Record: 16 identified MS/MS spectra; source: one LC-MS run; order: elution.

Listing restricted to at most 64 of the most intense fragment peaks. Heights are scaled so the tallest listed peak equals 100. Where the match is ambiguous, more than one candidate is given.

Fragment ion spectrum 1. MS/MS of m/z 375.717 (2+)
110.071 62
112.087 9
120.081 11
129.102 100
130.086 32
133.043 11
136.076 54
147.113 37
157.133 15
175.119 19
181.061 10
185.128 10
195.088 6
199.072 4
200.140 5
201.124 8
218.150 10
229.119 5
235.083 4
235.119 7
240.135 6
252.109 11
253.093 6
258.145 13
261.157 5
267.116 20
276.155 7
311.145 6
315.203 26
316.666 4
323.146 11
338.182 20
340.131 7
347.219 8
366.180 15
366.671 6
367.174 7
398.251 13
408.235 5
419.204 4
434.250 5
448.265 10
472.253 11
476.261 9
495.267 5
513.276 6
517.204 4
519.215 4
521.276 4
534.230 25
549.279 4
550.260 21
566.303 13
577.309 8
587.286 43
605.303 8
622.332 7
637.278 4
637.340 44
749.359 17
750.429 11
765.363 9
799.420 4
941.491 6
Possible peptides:
1. LANHPAK 98%
Calculated monoisotopic mass: 749.4184 Da; Matched intensity: 44%; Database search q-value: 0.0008; Neutral mass: 749.419 Da; Order taken from the database: N3-H4
Assignments:
  110.071 immonium H
  129.102 y(1)-18
  130.086 y(1)-17
  147.113 y(1)
  157.133 a(2)
  185.128 b(2)
  200.140 y(2)-18
  201.124 y(2)-17
  218.150 y(2)
  315.203 y(3)
  323.146 ANH internal
  419.204 b(4)-17
  434.250 y(4)-18
  549.279 y(5)-17
  566.303 y(5)
  637.340 y(6)
  750.429 precursor

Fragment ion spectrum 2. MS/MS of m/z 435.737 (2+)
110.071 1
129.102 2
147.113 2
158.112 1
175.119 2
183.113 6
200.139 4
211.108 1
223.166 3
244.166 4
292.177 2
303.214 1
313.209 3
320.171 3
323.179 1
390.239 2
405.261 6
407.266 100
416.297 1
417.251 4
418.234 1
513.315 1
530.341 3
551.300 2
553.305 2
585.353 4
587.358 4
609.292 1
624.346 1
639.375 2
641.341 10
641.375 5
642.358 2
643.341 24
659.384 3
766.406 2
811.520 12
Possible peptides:
1. NLAQAEPK 90%
Calculated monoisotopic mass: 869.4607 Da; Matched intensity: 17%; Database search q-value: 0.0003; Neutral mass: 869.459 Da; Order taken from the database: N1-L2, A3-E6
Assignments:
  129.102 y(1)-18
  147.113 y(1)
  200.139 a(2)
  211.108 b(2)-17
  244.166 y(2)
  609.292 b(6)-18
  643.341 y(6)

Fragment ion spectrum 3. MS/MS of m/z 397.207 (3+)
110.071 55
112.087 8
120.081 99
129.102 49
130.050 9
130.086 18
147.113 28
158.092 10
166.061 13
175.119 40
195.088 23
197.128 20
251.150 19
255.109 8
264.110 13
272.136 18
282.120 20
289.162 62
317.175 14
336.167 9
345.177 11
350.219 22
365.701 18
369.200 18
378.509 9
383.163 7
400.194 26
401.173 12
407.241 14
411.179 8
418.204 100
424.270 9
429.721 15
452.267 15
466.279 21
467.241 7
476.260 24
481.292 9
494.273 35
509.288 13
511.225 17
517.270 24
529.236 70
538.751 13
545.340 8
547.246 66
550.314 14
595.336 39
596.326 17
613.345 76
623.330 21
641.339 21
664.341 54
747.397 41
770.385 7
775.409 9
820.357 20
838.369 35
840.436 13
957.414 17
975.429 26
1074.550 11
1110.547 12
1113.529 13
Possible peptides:
1. ELAESDEIRK 90%
Calculated monoisotopic mass: 1188.5986 Da; Matched intensity: 11%; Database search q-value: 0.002; Neutral mass: 1188.599 Da; Order taken from the database: E1-E4, S5-D6, E7-R9
Assignments:
  112.087 immonium R-17
  129.102 y(1)-18
  130.086 y(1)-17
  147.113 y(1)
  429.721 y(7)-18(2+)
  545.340 y(4)
  747.397 y(6)
Looks chimeric with: VIHGSFEENR (3+, m/z 396.53): y(1) 175.119, y(2) 289.162, b(3) 350.219, b(4) 407.241, y(3) 418.204, b(5) 494.273, y(4) 547.246, b(6) 641.339, b(7) 770.385, y(7) 838.369, y(8) 975.429

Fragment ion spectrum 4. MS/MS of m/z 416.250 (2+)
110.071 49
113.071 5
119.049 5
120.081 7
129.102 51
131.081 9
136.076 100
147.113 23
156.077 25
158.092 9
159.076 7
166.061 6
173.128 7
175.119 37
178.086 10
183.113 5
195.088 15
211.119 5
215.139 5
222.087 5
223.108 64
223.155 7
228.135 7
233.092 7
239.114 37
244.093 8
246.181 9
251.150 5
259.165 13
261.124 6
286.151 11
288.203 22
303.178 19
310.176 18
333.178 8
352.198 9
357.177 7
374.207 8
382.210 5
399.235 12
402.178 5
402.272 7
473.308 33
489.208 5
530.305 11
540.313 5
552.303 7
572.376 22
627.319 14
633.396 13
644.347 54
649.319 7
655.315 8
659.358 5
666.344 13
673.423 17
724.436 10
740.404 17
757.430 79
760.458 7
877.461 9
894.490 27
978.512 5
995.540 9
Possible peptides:
1. ASTVAGVVK 90%
Calculated monoisotopic mass: 830.4862 Da; Matched intensity: 17%; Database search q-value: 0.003; Neutral mass: 830.485 Da; Order taken from the database: G6-V7
Assignments:
  129.102 y(1)-18
  131.081 a(2)
  147.113 y(1)
  159.076 b(2)
  246.181 y(2)
  402.272 y(4)
  473.308 y(5)
  572.376 y(6)
  673.423 y(7)
  760.458 y(8)

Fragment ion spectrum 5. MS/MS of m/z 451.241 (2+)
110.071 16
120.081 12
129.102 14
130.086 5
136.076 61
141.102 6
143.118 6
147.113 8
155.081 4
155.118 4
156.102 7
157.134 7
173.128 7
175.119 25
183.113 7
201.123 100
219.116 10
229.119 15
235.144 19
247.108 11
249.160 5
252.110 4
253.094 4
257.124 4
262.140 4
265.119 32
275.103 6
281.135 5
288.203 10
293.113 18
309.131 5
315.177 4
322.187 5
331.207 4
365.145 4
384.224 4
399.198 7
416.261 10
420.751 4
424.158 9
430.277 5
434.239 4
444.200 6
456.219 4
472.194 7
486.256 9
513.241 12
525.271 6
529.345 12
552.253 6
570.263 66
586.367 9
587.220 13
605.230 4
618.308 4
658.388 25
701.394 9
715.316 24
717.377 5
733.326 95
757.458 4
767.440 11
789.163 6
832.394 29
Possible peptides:
1. EADGLQLR 90%
Calculated monoisotopic mass: 900.4665 Da; Matched intensity: 9%; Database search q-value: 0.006; Neutral mass: 900.467 Da; Order taken from the database: E1-A2
Assignments:
  175.119 y(1)
  288.203 y(2)
  416.261 y(3)
  529.345 y(4)
  586.367 y(5)
  701.394 y(6)
Looks chimeric with: DIEYVYGGGHDK (3+, m/z 451.54): y(1) 147.113, b(2) 229.119, y(2) 262.140, y(3) 399.198, y(4) 456.219, y(5) 513.241, y(6) 570.263, y(7) 733.326, y(8) 832.394

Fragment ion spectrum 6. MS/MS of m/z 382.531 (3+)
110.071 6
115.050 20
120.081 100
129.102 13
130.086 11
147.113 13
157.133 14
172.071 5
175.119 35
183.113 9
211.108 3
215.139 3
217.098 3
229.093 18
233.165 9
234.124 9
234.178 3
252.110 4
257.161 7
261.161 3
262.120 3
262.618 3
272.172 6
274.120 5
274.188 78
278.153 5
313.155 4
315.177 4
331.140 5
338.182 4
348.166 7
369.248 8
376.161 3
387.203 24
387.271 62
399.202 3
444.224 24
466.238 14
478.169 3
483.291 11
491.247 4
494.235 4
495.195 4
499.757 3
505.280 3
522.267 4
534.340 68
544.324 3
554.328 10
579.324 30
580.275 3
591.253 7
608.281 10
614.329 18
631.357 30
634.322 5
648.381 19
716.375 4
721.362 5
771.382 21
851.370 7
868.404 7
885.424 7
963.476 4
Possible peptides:
1. FLNHENLMK 99%
Calculated monoisotopic mass: 1144.5699 Da; Matched intensity: 26%; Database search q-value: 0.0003; Neutral mass: 1144.571 Da; Order taken from the database: N6-L7
Assignments:
  110.071 immonium H
  120.081 immonium F
  129.102 y(1)-18
  130.086 y(1)-17
  147.113 y(1)
  233.165 a(2)
  261.161 b(2)
  278.153 y(2)
  491.247 y(8)-17(2+)
  494.235 LNHE internal
  495.195 NHEN internal
  499.757 y(8)(2+)
  505.280 y(4)
  634.322 y(5)
  771.382 y(6)
  868.404 y(7)-17
  885.424 y(7)

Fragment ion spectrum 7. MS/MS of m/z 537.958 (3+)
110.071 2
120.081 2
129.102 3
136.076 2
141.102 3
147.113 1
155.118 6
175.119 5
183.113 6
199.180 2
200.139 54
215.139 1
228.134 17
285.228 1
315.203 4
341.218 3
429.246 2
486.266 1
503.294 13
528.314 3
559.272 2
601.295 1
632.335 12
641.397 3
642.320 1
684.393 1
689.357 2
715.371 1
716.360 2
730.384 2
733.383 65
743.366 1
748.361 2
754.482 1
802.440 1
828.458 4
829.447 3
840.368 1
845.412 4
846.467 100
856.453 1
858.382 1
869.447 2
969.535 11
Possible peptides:
1. EKDPTTGELLVNPAK 90%
Calculated monoisotopic mass: 1610.8516 Da; Matched intensity: 39%; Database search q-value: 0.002; Neutral mass: 1610.852 Da; Order taken from the database: E1-E8, P13-A14
Assignments:
  129.102 y(1)-18
  147.113 y(1)
  200.139 y(2)-18
  315.203 y(3)
  429.246 y(4)
  528.314 y(5)
  641.397 y(6)
  733.383 b(14)(2+)
  754.482 y(7)
  840.368 b(8)-18
  858.382 b(8)

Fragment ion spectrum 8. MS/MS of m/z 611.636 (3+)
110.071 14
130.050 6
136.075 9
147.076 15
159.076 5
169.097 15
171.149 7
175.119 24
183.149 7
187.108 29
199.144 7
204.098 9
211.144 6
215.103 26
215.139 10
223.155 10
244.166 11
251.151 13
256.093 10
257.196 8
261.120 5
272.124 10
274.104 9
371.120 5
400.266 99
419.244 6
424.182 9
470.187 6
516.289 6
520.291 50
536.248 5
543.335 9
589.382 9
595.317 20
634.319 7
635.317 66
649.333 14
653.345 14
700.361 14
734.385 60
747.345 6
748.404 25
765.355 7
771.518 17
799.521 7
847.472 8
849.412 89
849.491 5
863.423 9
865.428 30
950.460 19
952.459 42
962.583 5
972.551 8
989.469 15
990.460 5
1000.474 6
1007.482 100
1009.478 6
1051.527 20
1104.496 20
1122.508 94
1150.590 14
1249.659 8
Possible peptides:
1. GQSLVGYQHYPDDVVR 90%
Calculated monoisotopic mass: 1831.8853 Da; Matched intensity: 10%; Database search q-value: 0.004; Neutral mass: 1831.886 Da; Order taken from the database: G1-Q8, P11-V15
Assignments:
  110.071 immonium H
  136.075 immonium Y
  175.119 y(1)
  256.093 b(3)-17
  700.361 y(6)
  863.423 y(7)
  952.459 b(9)-18
  1000.474 y(8)
Looks chimeric with: ELENVVVVSPDHGGVQR (3+, m/z 611.99): y(5) 516.289, y(6) 653.345, y(8) 865.428, y(10) 1051.527, y(11) 1150.590, y(12) 1249.659

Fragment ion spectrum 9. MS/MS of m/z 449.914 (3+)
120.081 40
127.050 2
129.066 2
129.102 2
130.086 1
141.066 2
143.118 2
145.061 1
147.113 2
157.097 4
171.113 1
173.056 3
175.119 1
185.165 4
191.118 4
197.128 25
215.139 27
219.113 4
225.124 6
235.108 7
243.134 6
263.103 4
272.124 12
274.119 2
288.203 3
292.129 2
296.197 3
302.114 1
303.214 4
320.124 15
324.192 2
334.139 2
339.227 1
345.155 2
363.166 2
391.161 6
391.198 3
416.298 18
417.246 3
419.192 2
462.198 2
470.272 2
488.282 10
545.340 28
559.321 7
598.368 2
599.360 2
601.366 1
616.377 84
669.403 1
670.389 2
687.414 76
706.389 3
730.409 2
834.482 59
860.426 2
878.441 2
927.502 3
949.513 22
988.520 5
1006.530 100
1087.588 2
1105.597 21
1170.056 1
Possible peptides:
1. ELVGDFAAEIRK 99%
Calculated monoisotopic mass: 1346.7194 Da; Matched intensity: 86%; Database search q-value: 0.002; Neutral mass: 1346.720 Da; Order taken from the database: E1-L2
Assignments:
  120.081 immonium F
  129.102 y(1)-18
  130.086 y(1)-17
  145.061 GD-28 internal
  147.113 y(1)
  157.097 VG internal
  173.056 GD internal
  191.118 FA-28 internal
  215.139 a(2)
  219.113 FA internal
  225.124 b(2)-18
  235.108 DF-28 internal
  243.134 b(2)
  263.103 DF internal
  272.124 VGD internal
  303.214 y(2)
  320.124 GDF internal
  324.192 b(3)-18
  334.139 DFA internal
  391.161 GDFA internal
  416.298 y(3)
  419.192 VGDF internal
  470.272 AEIR internal
  545.340 y(4)
  598.368 y(5)-18
  616.377 y(5)
  669.403 y(6)-18
  670.389 y(6)-17
  687.414 y(6)
  834.482 y(7)
  949.513 y(8)
  988.520 y(9)-18
  1006.530 y(9)
  1087.588 y(10)-18
  1105.597 y(10)

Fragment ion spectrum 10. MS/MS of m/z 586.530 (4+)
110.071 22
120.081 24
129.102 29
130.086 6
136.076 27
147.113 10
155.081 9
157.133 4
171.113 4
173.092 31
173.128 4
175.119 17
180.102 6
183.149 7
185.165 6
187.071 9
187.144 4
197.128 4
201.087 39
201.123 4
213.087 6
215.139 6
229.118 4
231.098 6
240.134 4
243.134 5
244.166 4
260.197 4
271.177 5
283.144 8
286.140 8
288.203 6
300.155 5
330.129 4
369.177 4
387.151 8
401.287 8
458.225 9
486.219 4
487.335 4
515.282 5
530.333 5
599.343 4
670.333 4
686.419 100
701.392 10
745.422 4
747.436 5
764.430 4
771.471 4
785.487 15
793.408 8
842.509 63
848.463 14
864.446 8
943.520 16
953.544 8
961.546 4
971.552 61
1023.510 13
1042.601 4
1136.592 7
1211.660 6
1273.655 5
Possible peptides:
1. IM[Oxidation]EDYGTPFHIYDEEAIRK 90%
Calculated monoisotopic mass: 2342.0889 Da; Matched intensity: 21%; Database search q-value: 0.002; Neutral mass: 2342.091 Da; Order taken from the database: I1-F9, Y12-D13, A16-R18
Assignments:
  110.071 immonium H
  120.081 immonium F
  129.102 y(1)-18
  130.086 y(1)-17
  136.076 immonium Y
  147.113 y(1)
  197.128 b(2)-64
  487.335 y(4)
  745.422 y(6)
  1023.510 y(8)
  1136.592 y(9)
  1273.655 y(10)

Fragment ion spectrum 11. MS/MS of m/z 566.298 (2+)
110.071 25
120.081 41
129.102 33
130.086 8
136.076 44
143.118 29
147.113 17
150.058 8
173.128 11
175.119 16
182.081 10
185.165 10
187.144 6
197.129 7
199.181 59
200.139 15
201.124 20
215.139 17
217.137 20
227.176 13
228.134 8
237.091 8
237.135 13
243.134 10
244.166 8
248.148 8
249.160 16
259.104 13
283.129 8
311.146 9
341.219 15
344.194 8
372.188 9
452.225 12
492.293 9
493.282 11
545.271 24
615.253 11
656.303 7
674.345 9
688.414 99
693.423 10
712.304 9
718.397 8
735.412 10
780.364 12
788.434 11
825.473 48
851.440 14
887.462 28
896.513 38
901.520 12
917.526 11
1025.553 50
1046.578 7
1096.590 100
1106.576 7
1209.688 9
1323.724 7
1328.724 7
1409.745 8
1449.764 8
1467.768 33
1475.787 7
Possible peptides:
1. MLTIQPWDK 90%
Calculated monoisotopic mass: 1130.5794 Da; Matched intensity: 12%; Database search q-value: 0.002; Neutral mass: 1130.581 Da; Order taken from the database: M1-L2, T3-Q5, P6-D8
Assignments:
  129.102 y(1)-18
  130.086 y(1)-17
  147.113 y(1)
  217.137 a(2)
  545.271 y(4)
  656.303 y(5)-17
  887.462 y(7)

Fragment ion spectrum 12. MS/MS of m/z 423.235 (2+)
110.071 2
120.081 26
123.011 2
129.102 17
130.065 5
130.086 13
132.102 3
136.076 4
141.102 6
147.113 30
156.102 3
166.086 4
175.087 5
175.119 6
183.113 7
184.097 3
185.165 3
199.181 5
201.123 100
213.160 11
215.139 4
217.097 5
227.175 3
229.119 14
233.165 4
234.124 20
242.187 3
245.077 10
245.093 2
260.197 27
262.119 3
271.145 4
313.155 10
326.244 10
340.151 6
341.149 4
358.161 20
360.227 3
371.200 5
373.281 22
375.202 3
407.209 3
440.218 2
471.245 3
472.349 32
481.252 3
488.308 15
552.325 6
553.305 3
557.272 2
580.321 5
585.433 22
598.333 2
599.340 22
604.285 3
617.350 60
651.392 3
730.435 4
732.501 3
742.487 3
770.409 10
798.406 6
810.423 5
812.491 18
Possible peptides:
1. DLEDLLK 99%
Calculated monoisotopic mass: 844.4542 Da; Matched intensity: 55%; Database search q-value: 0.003; Neutral mass: 844.455 Da; Order taken from the database: none
Assignments:
  129.102 y(1)-18
  130.086 y(1)-17
  147.113 y(1)
  199.181 LL-28 internal
  201.123 a(2)
  227.175 LL internal
  229.119 b(2)
  242.187 y(2)-18
  245.077 ED internal
  260.197 y(2)
  340.151 b(3)-18
  358.161 b(3)
  373.281 y(3)
  471.245 LEDL internal
  488.308 y(4)
  599.340 y(5)-18
  617.350 y(5)
  730.435 y(6)
Looks chimeric with: NFIVLIK (2+, m/z 423.78): b(2) 262.119, b(3) 375.202, y(4) 472.349, y(5) 585.433, y(6) 732.501

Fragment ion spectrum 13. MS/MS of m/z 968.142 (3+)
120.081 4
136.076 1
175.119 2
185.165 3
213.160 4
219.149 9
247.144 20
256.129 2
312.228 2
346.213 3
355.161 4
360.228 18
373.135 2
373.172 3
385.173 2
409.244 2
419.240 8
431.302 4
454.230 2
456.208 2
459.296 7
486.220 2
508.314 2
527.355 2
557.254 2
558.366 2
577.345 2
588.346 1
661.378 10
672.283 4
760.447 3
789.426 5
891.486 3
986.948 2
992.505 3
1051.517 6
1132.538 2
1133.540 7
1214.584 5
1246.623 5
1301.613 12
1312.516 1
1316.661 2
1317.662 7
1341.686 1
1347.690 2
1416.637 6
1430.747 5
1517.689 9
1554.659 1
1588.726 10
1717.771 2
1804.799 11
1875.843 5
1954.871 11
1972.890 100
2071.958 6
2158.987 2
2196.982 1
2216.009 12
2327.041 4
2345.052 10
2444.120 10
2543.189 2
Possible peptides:
1. FVLVVEGSVPASEATDSYC[Carbamidomethyl]MVGGKPFR 99%
Calculated monoisotopic mass: 2901.4041 Da; Matched intensity: 83%; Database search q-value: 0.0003; Neutral mass: 2901.404 Da; Order taken from the database: F1-V2, G22-K24, P25-F26
Assignments:
  120.081 immonium F
  136.076 immonium Y
  175.119 y(1)
  185.165 VL-28 internal
  213.160 VL internal
  219.149 a(2)
  247.144 b(2)
  256.129 PAS internal
  312.228 VLV internal
  360.228 b(3)
  373.172 VEGS internal
  385.173 PASE internal
  419.240 y(3)
  431.302 a(4)
  456.208 PASEA internal
  459.296 b(4)
  557.254 PASEAT internal
  558.366 b(5)
  661.378 y(6)
  760.447 y(7)
  891.486 y(8)
  986.948 y(18)(2+)
  1051.517 y(9)
  1214.584 y(10)
  1301.613 y(11)
  1416.637 y(12)
  1517.689 y(13)
  1588.726 y(14)
  1717.771 y(15)
  1804.799 y(16)
  1875.843 y(17)
  1954.871 y(18)-18
  1972.890 y(18)
  2071.958 y(19)
  2158.987 y(20)
  2216.009 y(21)
  2327.041 y(22)-18
  2345.052 y(22)
  2444.120 y(23)
  2543.189 y(24)

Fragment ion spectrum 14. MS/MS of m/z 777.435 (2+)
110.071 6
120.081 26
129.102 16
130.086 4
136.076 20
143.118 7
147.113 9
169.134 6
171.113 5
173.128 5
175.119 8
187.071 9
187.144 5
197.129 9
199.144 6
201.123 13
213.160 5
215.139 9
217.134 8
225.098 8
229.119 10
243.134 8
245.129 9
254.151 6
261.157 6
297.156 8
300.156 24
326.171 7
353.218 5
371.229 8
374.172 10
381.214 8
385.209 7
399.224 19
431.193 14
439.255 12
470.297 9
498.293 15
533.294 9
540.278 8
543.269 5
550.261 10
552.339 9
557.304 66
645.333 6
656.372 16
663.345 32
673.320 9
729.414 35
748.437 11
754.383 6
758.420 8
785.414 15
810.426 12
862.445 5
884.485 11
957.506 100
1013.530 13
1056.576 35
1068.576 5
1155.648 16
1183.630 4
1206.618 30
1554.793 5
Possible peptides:
1. EGIVVVPMPVSIEGK 99%
Calculated monoisotopic mass: 1552.8535 Da; Matched intensity: 37%; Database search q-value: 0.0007; Neutral mass: 1552.855 Da; Order taken from the database: E1-G2, P7-M8, P9-V10, S11-G14
Assignments:
  129.102 y(1)-18
  130.086 y(1)-17
  147.113 y(1)
  187.071 b(2)
  300.156 b(3)
  371.229 a(4)
  381.214 b(4)-18
  399.224 b(4)
  470.297 a(5)
  498.293 b(5)
  533.294 y(5)
  729.414 y(7)
  957.506 y(9)
  1056.576 y(10)
  1155.648 y(11)
Looks chimeric with: SHPVELIPFEGIEVEVPAQNK (3+, m/z 778.08): b(2) 225.098, y(2) 261.157, b(5) 550.261, y(5) 557.304, y(6) 656.372, b(6) 663.345, y(7) 785.414, y(8) 884.485, y(9) 1013.530, y(11) 1183.630, b(11) 1206.618

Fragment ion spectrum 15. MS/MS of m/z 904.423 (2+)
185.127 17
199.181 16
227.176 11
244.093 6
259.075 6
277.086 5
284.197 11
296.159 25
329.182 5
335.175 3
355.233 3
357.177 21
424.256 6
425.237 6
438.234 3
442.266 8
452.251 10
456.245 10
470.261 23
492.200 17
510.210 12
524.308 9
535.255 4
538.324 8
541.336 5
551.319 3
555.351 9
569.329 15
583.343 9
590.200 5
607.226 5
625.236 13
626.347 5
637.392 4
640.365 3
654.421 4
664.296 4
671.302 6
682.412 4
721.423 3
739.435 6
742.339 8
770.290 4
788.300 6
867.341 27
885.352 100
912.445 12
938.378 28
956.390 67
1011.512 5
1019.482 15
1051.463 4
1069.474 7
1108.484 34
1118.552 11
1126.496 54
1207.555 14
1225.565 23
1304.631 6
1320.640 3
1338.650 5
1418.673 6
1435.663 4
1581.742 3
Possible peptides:
1. EM[Oxidation]INWVNQLEAEMGK 90%
Calculated monoisotopic mass: 1806.8281 Da; Matched intensity: 8%; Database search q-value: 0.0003; Neutral mass: 1806.831 Da; Order taken from the database: E1-M2, N7-L9, A11-E12, M13-K15
Assignments:
  259.075 b(2)-18
  277.086 b(2)
  335.175 y(3)
  535.255 y(5)
  664.296 y(6)
  1019.482 y(9)
  1118.552 y(10)
  1304.631 y(11)
  1418.673 y(12)

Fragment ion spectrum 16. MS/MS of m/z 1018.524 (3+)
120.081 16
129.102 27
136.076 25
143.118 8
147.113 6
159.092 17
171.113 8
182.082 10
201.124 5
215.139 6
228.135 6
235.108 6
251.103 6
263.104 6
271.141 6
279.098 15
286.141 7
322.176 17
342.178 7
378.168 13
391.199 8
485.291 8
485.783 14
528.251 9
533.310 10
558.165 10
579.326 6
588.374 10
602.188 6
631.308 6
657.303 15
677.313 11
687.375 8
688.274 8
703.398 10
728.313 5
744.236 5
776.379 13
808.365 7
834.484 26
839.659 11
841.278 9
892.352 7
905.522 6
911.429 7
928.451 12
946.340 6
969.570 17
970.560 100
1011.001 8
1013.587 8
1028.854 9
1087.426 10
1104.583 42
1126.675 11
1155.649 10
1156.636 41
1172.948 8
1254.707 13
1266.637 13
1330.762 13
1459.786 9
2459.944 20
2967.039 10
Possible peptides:
1. INNWETGLTNDDLEAIVWPGLNGVTLAK 90%
Calculated monoisotopic mass: 3052.5506 Da; Matched intensity: 21%; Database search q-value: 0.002; Neutral mass: 3052.550 Da; Order taken from the database: I1-N2, T6-L8, T9-I16, P19-N22, G23-A27
Assignments:
  129.102 y(1)-18
  147.113 y(1)
  159.092 immonium W
  201.124 y(2)-17
  228.135 b(2)
  342.178 b(3)
  485.291 y(10)(2+)
  528.251 b(4)
  588.374 y(6)
  657.303 b(5)
  911.429 b(8)-17
  928.451 b(8)
  969.570 y(10)
  1155.649 y(11)
  1254.707 y(12)

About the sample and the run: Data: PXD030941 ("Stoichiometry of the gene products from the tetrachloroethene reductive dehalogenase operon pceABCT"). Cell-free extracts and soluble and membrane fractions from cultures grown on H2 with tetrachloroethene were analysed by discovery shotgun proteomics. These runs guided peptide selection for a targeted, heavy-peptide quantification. Proteolysis was carried out with trypsin. MS used: Orbitrap Exploris 480.